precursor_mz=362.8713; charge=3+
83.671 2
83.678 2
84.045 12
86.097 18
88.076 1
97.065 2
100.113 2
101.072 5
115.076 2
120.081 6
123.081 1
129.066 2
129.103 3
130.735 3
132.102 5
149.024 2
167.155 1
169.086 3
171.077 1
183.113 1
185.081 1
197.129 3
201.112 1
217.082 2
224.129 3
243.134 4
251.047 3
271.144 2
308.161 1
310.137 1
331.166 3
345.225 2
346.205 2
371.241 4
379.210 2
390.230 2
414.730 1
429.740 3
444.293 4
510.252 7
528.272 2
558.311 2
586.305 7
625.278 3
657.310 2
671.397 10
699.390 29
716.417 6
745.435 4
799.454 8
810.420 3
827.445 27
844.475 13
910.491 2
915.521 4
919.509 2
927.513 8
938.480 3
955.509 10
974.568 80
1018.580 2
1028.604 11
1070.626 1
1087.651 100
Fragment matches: {"132.102": "y1 +L", "586.305": "b5", "699.390": "b6 +L", "827.445": "b7 +Q", "955.509": "b8 +Q", "243.134": "y2-NH3", "810.420": "b7-NH3", "938.480": "b8-NH3", "558.311": "a5", "671.397": "a6", "799.454": "a7", "927.513": "a8", "84.045": "imm(Q-NH3)", "86.097": "imm(L/I)", "101.072": "imm(Q)"}
Best match: RRDSALQQL
Match probability: 95%
Modified residues: none
Elemental formula: C44H79N17O15
Monoisotopic mass: 1085.5942 Da
Mass error: -1.9 ppm
Explained intensity: 32%
Cleavages seen: 4 of 8
Measured neutral mass: 1085.592 Da

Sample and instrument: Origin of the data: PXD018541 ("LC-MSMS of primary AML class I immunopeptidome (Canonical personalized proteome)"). Sample origin: Homo sapiens. Recorded for this sample: material: xenograft tumor from NSG mouse; clinical group: acute myeloid leukemia; extract: MHC class I peptides. There was no protease digestion in this experiment. These spectra were measured on Q Exactive HF.